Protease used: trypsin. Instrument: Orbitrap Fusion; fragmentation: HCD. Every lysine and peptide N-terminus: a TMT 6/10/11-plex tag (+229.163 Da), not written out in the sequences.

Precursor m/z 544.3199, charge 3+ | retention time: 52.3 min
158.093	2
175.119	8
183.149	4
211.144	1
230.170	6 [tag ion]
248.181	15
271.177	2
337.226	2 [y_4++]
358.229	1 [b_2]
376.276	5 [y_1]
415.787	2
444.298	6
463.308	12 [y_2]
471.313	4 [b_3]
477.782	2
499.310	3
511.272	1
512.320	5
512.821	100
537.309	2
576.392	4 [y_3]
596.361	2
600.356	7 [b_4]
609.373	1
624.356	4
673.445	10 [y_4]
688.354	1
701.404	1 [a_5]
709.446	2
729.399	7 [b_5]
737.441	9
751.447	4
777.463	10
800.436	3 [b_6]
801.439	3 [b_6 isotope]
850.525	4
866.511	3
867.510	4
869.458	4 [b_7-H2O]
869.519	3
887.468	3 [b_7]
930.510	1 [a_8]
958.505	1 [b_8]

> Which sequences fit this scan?
AGLEEASAPISK
Est. probability: 0.99
Other contenders: none

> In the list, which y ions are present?
y1, y2, y3 and y4.

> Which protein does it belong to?
rRNA biogenesis protein RRP5 (Rrp5, Q9VC94), residues 799 to 810.